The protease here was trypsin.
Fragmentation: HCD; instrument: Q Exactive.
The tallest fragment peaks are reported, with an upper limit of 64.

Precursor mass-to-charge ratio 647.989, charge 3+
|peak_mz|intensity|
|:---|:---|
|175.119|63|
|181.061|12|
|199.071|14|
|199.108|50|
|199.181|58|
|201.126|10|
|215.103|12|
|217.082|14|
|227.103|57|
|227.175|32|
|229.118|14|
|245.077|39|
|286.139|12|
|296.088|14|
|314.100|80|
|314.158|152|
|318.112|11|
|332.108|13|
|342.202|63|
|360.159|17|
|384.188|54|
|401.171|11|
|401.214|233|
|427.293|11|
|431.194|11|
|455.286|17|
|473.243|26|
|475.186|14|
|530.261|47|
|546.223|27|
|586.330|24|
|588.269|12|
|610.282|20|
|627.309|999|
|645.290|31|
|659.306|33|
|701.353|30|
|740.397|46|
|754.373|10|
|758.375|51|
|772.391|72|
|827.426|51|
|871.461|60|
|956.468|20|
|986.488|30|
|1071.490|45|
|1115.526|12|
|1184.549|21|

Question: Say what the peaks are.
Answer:
  175.119 y1 +R
  401.214 y3 +PE
  530.261 y4 +E
  627.309 y5 +P
  314.158 y5^2
  740.397 y6 +I
  827.426 y7 +S
  956.468 y8 +E
  1071.490 y9 +D
  227.175 b2 +IL
  342.202 b3 +D
  455.286 b4 +L
  586.330 b5 +M
  701.353 b6 +D
  772.391 b7 +A
  871.461 b8 +V
  986.488 b9 +D
  1115.526 b10 +E
  384.188 y3-NH3
  610.282 y5-NH3
  754.373 b7-H2O
  1184.549 b11-H2O
  199.181 a2
  427.293 a4
  199.071 ES-H2O internal
  199.108 PE-CO internal
  215.103 VD internal
  217.082 ES internal
  227.103 PE internal
  229.118 LD internal
  245.077 DE internal
  286.139 DAV internal
  314.100 DES-H2O internal
  318.112 MDA internal
  332.108 DES internal
  360.159 DLM internal
  431.194 LMDA internal
  473.243 LDLM internal
  475.186 DLMD internal

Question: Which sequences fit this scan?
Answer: ILDLMDAVDESIPEPER
Confidence in the match: firm